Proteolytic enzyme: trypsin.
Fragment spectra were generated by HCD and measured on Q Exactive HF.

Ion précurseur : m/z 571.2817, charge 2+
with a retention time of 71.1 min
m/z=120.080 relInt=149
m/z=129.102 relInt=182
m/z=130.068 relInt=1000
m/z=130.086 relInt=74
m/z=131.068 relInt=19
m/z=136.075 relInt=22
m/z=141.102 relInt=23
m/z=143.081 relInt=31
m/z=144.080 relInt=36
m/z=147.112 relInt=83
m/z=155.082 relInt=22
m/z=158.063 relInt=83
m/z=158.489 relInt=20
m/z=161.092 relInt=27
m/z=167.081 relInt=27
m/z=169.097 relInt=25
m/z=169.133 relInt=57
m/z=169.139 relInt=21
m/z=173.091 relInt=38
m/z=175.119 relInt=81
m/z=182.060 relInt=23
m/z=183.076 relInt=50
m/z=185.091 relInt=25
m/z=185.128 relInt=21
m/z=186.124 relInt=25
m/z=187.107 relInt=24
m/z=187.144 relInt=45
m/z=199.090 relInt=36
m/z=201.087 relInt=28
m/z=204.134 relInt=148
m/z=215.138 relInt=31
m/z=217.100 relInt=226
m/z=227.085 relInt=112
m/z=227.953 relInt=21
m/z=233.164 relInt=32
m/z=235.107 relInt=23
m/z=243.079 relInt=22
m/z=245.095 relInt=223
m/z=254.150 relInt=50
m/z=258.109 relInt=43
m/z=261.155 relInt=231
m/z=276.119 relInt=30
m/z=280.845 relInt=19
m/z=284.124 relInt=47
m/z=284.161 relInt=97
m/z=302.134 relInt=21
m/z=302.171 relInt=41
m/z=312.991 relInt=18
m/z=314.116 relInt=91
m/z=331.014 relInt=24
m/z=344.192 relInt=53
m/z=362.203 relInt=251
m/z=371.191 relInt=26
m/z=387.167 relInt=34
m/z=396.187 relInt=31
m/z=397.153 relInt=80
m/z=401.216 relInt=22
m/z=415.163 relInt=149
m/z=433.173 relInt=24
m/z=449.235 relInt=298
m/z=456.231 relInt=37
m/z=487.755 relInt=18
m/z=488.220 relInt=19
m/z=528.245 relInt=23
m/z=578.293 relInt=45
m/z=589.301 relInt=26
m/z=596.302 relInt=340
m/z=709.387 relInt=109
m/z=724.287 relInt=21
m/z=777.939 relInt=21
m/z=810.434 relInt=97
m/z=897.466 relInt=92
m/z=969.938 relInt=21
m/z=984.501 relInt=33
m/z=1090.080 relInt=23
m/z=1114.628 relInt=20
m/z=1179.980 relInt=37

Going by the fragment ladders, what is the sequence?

A precursor at m/z 571.2817 with charge 2+ means a neutral mass of 1140.549 Da.

Beginning at water plus a proton (19.018), read the y ions from the C-terminus:
y1 147.112: +128.094 = K
y2 204.134: +57.022 = G
y3 261.155: +57.021 = G
y4 362.203: +101.048 = T
y5 449.235: +87.032 = S
y6 596.302: +147.067 = F
y7 709.387: +113.085 = L/I
y8 810.434: +101.047 = T
y9 897.466: +87.032 = S
y10 984.501: +87.035 = S
From the last y ion to the whole peptide (MH+): 157.06 = M with the terminal +26.02

The b series goes from the N-terminus, and its starting value is a proton (1.007):
b1 158.063: +157.056 = M with the terminal +26.02
b2 245.095: +87.032 = S
b4 433.173: +188.078 = tentatively G + M, or S + T, order unknown

The matched sequence, (+26)-MSSTIFSTGGK, has a theoretical mass of 1140.549 Da. The masses do not tell L from I, so that choice is not read from the ladders.

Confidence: 0.90
Assignments: immonium F at 120.080; y1-H2O at 129.102; a1 at 130.068; y1-NH3 at 130.086; y1 at 147.112; b1 at 158.063; y2-H2O at 186.124; y2-NH3 at 187.107; TI-CO internal at 187.144; y2 at 204.134; TI internal at 215.138; a2 at 217.100; b2-H2O at 227.085; FS internal at 235.107; b2 at 245.095; SST-H2O internal at 258.109; y3 at 261.155; SST internal at 276.119; STI-H2O internal at 284.161; STI internal at 302.171; b3-H2O at 314.116; y4-H2O at 344.192; y4 at 362.203; b4-H2O at 415.163; b4 at 433.173; y5 at 449.235; b5-H2O at 528.245; y6-H2O at 578.293; y6 at 596.302; y7 at 709.387; y8 at 810.434; y9 at 897.466; y10 at 984.501